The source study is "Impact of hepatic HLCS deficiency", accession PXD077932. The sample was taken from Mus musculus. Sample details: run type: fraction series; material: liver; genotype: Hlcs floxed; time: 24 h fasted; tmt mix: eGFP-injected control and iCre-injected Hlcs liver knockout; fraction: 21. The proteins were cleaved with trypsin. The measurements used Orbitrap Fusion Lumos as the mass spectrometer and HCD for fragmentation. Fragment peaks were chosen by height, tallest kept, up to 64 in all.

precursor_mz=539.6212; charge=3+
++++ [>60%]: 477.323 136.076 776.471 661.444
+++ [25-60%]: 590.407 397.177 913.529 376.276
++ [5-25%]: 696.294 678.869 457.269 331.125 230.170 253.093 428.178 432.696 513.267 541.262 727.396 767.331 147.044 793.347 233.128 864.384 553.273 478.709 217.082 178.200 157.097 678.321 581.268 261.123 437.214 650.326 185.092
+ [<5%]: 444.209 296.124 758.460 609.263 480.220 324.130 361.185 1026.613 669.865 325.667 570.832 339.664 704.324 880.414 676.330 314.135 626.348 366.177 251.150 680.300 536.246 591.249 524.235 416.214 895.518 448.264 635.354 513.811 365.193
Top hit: YPSENLHDAITK(+229.16)
Match probability: 0.99
Modified residues: a TMT 6/10/11-plex tag on K12
Elemental formula: C69[13C]4H114N17[15N]O23
Monoisotopic mass: 1615.8409 Da
Precursor mass error: +0.6 ppm
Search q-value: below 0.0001
From protein: von Willebrand factor A domain-containing protein 8 (Vwa8, Q8CC88)
Protein's organism: Mus musculus
Order not shown by the fragments: none
Assignments: 376.276 [y1], 477.323 [y2], 590.407 [y3], 661.444 [y4], 776.471 [y5], 913.529 [y6], 457.269 [y6++], 1026.613 [y7], 513.811 [y7++], 570.832 [y8++], 635.354 [y9++], 678.869 [y10++], 727.396 [y11++], 261.123 [b2], 704.324 [b6], 478.709 [b8++], 758.460 [y5-H2O], 895.518 [y6-H2O], 448.264 [y6-H2O++], 626.348 [y9-H2O++], 669.865 [y10-H2O++], 233.128 [a2], 676.330 [a6], 157.097 [internal PS-CO], 185.092 [internal PS], 217.082 [internal SE], 251.150 [internal LH], 253.093 [internal HD], 296.124 [internal PSE-H2O], 314.135 [internal PSE], 324.130 [internal HDA], 331.125 [internal SEN], 365.193 [internal NLH], 366.177 [internal LHD], 428.178 [internal PSEN], 437.214 [internal LHDA], 444.209 [internal SENL], 480.220 [internal NLHD], 541.262 [internal PSENL], 678.321 [internal PSENLH], 136.076 [imm Y], 230.170 [intact tag]